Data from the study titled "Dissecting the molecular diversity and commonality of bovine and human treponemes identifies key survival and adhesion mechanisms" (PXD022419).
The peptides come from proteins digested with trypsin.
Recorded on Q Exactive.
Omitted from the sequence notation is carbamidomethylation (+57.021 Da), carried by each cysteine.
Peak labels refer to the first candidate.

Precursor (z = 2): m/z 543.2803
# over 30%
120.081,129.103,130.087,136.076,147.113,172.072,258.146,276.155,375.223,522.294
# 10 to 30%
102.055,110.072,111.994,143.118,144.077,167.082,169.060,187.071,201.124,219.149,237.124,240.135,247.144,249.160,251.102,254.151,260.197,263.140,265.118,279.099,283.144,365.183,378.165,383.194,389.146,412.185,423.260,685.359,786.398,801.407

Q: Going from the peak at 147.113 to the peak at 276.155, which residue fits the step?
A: The separation is 129.042, consistent with glutamate (E) at residue mass 129.043.

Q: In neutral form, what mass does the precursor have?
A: 1084.546 Da, calculated as (m/z − 1.00728) × 2.

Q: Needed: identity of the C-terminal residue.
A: K (lysine).

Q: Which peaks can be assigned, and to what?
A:
- 147.113: y1 +K
- 276.155: y2 +E
- 375.223: y3 +V
- 522.294: y4 +F
- 685.359: y5 +Y
- 786.398: y6 +T
- 187.071: b2 +EG
- 129.103: y1-H2O
- 130.087: y1-NH3
- 258.146: y2-H2O
- 169.060: b2-H2O
- 383.194: b4-H2O
- 102.055: a1
- 219.149: internal FV-CO
- 237.124: internal TY-CO
- 247.144: internal FV
- 265.118: internal TY
- 412.185: internal TYF
- 120.081: Imm-F
- 136.076: Imm-Y

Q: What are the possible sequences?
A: EGLTYFVEK
ID confidence: 99%
Other contenders: none